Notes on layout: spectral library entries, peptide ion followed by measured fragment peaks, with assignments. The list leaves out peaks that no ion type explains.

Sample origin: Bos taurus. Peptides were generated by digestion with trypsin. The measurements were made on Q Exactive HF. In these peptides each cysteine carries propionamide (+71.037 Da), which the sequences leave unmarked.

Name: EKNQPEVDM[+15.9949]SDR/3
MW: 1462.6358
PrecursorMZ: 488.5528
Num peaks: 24
102.055 44 a1
175.119 79 y1
240.134 22 b2-H2O
288.124 12 y5-CH4SO^2+
320.125 13 y5^2+
354.175 14 b3-H2O
371.203 17 int(KNQ)
377.178 47 y3
460.215 29 y4-CH4SO
473.698 14 y8-H2O^2+
482.236 41 b4-H2O
482.705 32 y8^2+
483.220 22 b4-NH3
500.254 11 b4
524.211 33 y4
575.241 75 y5-CH4SO
579.291 20 b5-H2O
580.279 11 b5-NH3
639.240 100 y5
674.308 46 y6-CH4SO
708.329 22 b6-H2O
726.347 14 b6
738.308 51 y6
867.354 11 y7
Match confidence: 99%

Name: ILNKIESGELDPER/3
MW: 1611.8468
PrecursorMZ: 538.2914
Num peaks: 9
175.118 28 y1
199.180 31 a2
227.175 8 b2
384.190 7 y3-NH3
401.213 100 y3
516.240 21 y4
758.367 9 y6
984.526 10 b9
1144.545 9 y10
Match confidence: 99%

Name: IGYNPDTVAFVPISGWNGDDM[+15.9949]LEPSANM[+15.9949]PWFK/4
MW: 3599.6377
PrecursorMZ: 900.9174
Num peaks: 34
262.085 4 int(NM[+15.9949])
294.181 7 y2
298.176 12 int(PIS)
448.218 4 b4
515.257 4 y9-CH4SO^2+
517.206 5 int(PSANM[+15.9949])
547.261 35 y9^2+
577.312 23 y4
631.310 4 int(PDTVAF)
655.315 7 int(PISGWN)
724.345 5 y5
743.332 4 b7-H2O
761.348 4 b7
838.396 6 y6
842.403 5 b8-H2O
845.434 4 y7-CH4SO
896.419 4 parent-H2O^4+
909.426 6 y7
913.443 7 b9-H2O
931.449 25 b9
996.458 8 y8
1029.514 41 y9-CH4SO
1060.500 8 b10-H2O
1061.499 8 b10-NH3
1075.501 4 y9-H2O
1076.487 4 y9-NH3
1078.520 28 b10
1093.514 100 y9
1158.552 5 y10-CH4SO
1159.572 8 b11-H2O
1177.585 18 b11
1204.549 4 y10-H2O
1222.551 11 y10
1335.627 5 y11
Match confidence: 99%